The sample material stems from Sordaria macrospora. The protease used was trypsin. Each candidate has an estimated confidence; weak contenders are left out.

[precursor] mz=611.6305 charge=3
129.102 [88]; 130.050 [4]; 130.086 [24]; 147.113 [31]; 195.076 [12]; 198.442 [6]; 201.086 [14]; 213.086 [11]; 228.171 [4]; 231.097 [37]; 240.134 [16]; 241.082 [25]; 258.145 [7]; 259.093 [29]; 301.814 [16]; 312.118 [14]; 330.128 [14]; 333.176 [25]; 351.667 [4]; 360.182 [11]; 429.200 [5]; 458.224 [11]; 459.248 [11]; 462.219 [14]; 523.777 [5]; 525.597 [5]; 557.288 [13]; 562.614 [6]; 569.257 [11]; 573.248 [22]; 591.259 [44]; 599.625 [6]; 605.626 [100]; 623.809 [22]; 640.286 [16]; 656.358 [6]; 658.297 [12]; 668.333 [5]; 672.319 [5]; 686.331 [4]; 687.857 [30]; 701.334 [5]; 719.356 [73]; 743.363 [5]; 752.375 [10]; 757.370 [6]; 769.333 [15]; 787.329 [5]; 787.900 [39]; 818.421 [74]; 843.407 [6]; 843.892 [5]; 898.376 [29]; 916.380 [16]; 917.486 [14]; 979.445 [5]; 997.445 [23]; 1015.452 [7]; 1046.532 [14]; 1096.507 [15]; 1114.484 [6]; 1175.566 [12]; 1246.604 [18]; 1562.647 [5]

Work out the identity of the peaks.
147.113 [y1]; 333.176 [y3]; 462.219 [y4]; 591.259 [y5]; 719.356 [y6]; 360.182 [y6 2+]; 818.421 [y7]; 917.486 [y8]; 459.248 [y8 2+]; 1046.532 [y9]; 523.777 [y9 2+]; 1175.566 [y10]; 1246.604 [y11]; 623.809 [y11 2+]; 687.857 [y12 2+]; 752.375 [y13 2+]; 787.900 [y14 2+]; 525.597 [y14 3+]; 259.093 [b2]; 330.128 [b3]; 658.297 [b6]; 916.380 [b8]; 1015.452 [b9]; 686.331 [b12 2+]; 843.892 [b15 2+]; 129.102 [y1-H2O]; 130.086 [y1-NH3]; 258.145 [y2-H2O]; 573.248 [y5-H2O]; 701.334 [y6-H2O]; 351.667 [y6-NH3 2+]; 743.363 [y13-H2O 2+]; 843.407 [y15-H2O 2+]; 241.082 [b2-H2O]; 312.118 [b3-H2O]; 569.257 [b5-H2O]; 640.286 [b6-H2O]; 769.333 [b7-H2O]; 898.376 [b8-H2O]; 997.445 [b9-H2O]; 1096.507 [b10-H2O]; 231.097 [a2]; 605.626 [parent-H2O 3+]; 201.086 [int. EA]; 228.171 [int. VK]; 458.224 [int. EAEK]

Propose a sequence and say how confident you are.
EEAEKAEEVVKEEGEK (prob. 99%)